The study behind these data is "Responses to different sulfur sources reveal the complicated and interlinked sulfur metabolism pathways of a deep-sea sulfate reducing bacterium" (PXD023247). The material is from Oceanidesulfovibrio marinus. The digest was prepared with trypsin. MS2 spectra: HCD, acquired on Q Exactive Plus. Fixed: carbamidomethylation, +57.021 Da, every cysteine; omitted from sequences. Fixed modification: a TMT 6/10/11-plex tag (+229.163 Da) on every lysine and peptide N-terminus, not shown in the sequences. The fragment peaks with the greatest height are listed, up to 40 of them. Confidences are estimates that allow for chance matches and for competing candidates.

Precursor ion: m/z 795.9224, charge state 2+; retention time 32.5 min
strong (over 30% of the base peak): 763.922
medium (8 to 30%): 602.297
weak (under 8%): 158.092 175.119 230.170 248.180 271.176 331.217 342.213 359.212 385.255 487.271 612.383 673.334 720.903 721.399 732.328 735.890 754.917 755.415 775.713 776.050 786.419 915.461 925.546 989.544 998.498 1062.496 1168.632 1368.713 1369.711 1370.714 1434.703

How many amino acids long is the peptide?
11 residues in total.

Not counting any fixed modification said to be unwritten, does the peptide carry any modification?
Yes. Modification(s): oxidation on M7.

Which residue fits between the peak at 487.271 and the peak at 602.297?
The gap comes to 115.026. The residue that fits is aspartate (D), residue mass 115.027.

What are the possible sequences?
EQDAIEM(ox)IQLR, high

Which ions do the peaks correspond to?
763.92 p-CH4SO++ | 602.30 b3 | 175.12 y1 | 230.17 tag ion | 359.21 b1 | 925.55 y8-CH4SO | 915.46 b6 | 786.42 b5 | 673.33 b4 | 612.38 y5-CH4SO | 989.54 y8 | 487.27 b2 | 331.22 a1 | 271.18 y2-NH3 | 998.50 b7-CH4SO | 1168.63 y10-CH4SO | 158.09 y1-NH3 | 1062.50 b7

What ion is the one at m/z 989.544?
Identity of m/z 989.544: y8 - the last 8 residues (AIEMIQLR), charge 1+.